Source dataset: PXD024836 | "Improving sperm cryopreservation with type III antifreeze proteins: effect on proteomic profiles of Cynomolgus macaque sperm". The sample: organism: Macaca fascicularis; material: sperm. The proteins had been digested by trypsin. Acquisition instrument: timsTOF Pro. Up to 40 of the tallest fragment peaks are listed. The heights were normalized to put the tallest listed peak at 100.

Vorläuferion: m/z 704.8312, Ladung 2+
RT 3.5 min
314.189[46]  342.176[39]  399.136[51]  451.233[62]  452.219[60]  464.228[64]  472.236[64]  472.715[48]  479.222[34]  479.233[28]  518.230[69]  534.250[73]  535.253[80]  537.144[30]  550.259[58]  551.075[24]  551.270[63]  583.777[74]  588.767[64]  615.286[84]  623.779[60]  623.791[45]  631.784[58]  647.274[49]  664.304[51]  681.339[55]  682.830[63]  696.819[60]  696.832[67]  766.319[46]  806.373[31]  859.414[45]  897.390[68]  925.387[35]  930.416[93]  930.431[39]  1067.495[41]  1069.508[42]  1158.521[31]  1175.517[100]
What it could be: {"AGNVHANTC(cam)HLSK": "secure"}
Mods: carbamidomethylation on C9
Formula: C57H93N21O19S
Mass error: -14.1 ppm
Bond coverage: 8 of 12
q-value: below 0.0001
Fragment ions: {"y7": 859.41, "y8": 930.43, "y9": 1067.50, "y9²⁺": 534.25, "y10²⁺": 583.78, "b4": 342.18, "b5": 479.23, "b6": 550.26, "b7": 664.30, "b9": 925.39, "b11": 1175.52, "b12²⁺": 631.78, "b7-NH3": 647.27, "b11-NH3": 1158.52, "a9": 897.39}